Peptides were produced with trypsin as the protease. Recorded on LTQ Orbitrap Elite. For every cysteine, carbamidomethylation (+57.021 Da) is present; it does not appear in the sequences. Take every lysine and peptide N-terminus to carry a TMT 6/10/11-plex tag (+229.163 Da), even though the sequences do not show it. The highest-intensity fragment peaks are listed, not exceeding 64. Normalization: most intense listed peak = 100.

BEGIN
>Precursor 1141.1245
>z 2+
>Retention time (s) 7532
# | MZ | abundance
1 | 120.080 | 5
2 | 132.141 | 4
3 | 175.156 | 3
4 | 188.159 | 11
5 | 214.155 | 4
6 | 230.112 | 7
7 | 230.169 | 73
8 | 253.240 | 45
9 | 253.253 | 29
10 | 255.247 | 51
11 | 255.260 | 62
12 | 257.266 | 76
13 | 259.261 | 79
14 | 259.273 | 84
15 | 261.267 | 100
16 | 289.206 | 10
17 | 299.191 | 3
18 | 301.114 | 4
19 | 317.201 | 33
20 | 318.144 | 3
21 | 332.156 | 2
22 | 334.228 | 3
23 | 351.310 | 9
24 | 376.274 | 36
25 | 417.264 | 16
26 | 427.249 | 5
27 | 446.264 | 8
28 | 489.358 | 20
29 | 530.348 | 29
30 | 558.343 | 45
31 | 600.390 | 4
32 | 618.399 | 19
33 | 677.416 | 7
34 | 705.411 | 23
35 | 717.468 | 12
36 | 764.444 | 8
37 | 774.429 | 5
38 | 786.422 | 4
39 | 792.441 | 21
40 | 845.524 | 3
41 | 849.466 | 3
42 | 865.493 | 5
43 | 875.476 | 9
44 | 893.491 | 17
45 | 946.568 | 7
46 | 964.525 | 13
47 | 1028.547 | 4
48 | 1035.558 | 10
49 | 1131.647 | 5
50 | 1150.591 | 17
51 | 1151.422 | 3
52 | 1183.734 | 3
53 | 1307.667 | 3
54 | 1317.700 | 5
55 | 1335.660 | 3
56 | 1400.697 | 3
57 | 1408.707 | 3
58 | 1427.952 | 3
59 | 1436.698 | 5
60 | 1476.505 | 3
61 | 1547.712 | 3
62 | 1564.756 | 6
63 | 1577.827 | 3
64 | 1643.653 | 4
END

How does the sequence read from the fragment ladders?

The 2+ precursor ion, m/z 1141.1245, has neutral mass 2280.234 Da.

Beginning at water plus a proton (19.018), read the y ions from the C-terminus:
y1 376.274: +357.256 = K(+229.16)
y2 489.358: +113.084 = L/I
y3 618.399: +129.041 = E
y4 717.468: +99.069 = V
y5 845.524: +128.056 = Q
y6 946.568: +101.044 = T
y8 1131.647: +185.079 = perhaps A + N, or G + Q (order unknown)
y10 1317.700: +186.053 = perhaps A + D, or E + G (order unknown)
From the final y ion to the whole peptide (MH+): 963.54 = a gap, left open

Reading the b ions from the N-terminus, with a proton (1.007) as the start:
b1 317.201: +316.194 = S with the terminal +229.16
b3 558.343: +241.142 = perhaps L/I + Q (order unknown)
b4 705.411: +147.068 = F
b5 792.441: +87.030 = S
b6 893.491: +101.050 = T
b7 964.525: +71.034 = A
b8 1035.558: +71.033 = A
b9 1150.591: +115.033 = D
b11 1335.660: +185.069 = perhaps A + N, or G + Q (order unknown)
b12 1436.698: +101.038 = T
b13 1564.756: +128.058 = Q

Together the steps give S[241.142 Da]FSTAAD[185.069 Da]TQVELK, with each open stretch written as its mass. Any L could be I.

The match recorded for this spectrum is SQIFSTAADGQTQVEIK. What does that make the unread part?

241.142: QI, 241.143 by calculation
185.069: GQ, 185.080 by calculation
Calculated mass 2280.237 Da; observed 2280.234 Da.

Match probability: 0.99
Peak annotations:
immonium F 120.08
whole tag 230.17
a1 289.21
internal-DGQ 301.11
b1 317.20
y1 376.27
a2 417.26
b2-H2O 427.25
y2 489.36
a3 530.35
b3 558.34
y3-H2O 600.39
y3 618.40
a4 677.42
b4 705.41
y4 717.47
a5 764.44
b5-H2O 774.43
b5 792.44
y5 845.52
a6 865.49
b6-H2O 875.48
b6 893.49
y6 946.57
b7 964.53
b8 1035.56
y8 1131.65
b9 1150.59
a11 1307.67
y10 1317.70
b11 1335.66
b12 1436.70
b13 1564.76